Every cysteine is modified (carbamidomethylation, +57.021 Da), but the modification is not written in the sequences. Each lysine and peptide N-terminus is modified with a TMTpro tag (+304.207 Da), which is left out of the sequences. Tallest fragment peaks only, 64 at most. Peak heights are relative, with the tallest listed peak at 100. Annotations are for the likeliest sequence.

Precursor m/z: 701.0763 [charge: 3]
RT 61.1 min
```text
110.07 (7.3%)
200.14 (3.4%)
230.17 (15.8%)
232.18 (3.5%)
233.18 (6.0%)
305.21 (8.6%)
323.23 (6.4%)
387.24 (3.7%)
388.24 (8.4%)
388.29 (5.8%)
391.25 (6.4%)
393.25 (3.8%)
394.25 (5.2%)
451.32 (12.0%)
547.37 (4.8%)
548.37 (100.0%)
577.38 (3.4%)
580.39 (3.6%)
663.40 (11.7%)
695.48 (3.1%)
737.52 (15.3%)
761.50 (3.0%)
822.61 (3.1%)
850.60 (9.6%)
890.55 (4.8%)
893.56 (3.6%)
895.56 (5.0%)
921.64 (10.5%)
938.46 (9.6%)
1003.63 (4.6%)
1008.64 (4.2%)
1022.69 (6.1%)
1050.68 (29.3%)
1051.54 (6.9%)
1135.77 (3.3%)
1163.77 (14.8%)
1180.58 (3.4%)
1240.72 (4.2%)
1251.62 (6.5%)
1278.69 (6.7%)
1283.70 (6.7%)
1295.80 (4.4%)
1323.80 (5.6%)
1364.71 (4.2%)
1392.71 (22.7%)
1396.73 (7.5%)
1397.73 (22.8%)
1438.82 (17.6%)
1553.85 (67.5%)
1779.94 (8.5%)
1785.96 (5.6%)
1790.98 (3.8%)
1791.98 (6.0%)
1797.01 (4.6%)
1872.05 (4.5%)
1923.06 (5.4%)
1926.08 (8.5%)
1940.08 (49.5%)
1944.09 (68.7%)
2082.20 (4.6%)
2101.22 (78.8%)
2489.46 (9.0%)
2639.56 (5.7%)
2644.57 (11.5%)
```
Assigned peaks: {"y1": 451.32, "y2": 548.37, "y3": 663.40, "y5": 938.46, "y6": 1051.54, "y7": 1180.58, "y8": 1251.62, "y9": 1364.71, "b1": 737.52, "b2": 850.60, "b3": 921.64, "b4": 1050.68, "b5": 1163.77, "b6": 1323.80, "b7": 1438.82, "b8": 1553.85, "a2": 822.61, "a4": 1022.69, "a5": 1135.77, "a6": 1295.80, "precursor": 2101.22, "tag ion": 305.21}
Peptide: KIAELCDDPK
ID confidence: 99%
Modifications: only the fixed ones; Elemental formula: C74[13C]21H160N16[15N]6O27S; Precursor error: +0.0 ppm; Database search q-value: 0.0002; Precursor neutral mass: 2100.207 Da; Order not fixed by the main ion series: none

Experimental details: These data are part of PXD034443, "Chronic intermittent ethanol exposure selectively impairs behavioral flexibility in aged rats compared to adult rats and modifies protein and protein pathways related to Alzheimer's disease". Sample origin: Rattus norvegicus. Sample conditions: material: hippocampus; time: young adult (8 weeks old at start); tmt mix: ethanol gavage and water gavage rats; fraction: 5. The protease used was trypsin. The mass spectrometer was Q Exactive HF.